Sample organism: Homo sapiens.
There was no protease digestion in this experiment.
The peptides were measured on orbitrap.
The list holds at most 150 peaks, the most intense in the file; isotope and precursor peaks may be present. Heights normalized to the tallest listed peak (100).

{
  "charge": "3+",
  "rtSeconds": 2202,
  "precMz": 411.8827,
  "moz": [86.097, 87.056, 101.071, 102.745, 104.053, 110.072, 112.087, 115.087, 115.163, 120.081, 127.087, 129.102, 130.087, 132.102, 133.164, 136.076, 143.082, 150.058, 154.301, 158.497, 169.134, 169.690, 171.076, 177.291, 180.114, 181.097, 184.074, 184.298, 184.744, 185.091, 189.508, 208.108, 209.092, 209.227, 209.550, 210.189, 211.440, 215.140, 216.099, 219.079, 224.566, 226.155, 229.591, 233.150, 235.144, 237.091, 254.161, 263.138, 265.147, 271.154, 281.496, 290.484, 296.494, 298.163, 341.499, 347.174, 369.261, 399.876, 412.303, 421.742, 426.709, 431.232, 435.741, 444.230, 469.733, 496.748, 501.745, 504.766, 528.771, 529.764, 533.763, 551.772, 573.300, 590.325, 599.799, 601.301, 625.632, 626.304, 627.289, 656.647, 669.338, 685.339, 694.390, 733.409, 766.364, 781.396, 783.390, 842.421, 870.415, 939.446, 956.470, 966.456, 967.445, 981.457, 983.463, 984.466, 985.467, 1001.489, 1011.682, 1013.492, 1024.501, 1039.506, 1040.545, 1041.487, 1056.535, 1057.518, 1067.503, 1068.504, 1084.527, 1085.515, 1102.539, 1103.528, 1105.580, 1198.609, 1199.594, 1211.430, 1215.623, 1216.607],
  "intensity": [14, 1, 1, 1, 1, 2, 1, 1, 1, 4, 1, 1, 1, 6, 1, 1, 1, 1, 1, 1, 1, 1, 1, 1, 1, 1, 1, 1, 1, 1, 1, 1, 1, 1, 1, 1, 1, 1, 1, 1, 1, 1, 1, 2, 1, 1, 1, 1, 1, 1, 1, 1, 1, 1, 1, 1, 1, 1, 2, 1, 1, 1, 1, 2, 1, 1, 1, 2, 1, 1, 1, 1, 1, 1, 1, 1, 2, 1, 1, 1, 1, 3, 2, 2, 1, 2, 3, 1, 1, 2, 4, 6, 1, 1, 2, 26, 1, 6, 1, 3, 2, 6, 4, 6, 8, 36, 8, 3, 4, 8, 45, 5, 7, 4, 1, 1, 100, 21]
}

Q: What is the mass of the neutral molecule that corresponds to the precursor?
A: In daltons, 1232.626, from (m/z − 1.00728) × 3.

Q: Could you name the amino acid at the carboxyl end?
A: Leucine or isoleucine (L/I).

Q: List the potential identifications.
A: QPFRDRSNTL
Posterior probability: 99%

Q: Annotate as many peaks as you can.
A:
immonium L/I	86.10
immonium N	87.06
a1	101.07
immonium R-NH3	112.09
immonium F	120.08
y1	132.10
b2-H2O	208.11
b2-NH3	209.09
y2-H2O	215.14
y2	233.15
b4 2+	265.15
y7 2+	431.23
b7 2+	444.23
y8 2+	504.77
b9 2+	551.77
y5-NH3	573.30
y5	590.33
b5-H2O	626.30
b5-NH3	627.29
b6-NH3	783.39
b7-NH3	870.42
b8-NH3	984.47
b8-NH3 isotope	985.47
b8	1001.49
b9-H2O	1084.53
b9-NH3	1085.52
b9	1102.54
y9	1105.58

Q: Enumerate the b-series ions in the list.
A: b4, b7, b8 and b9.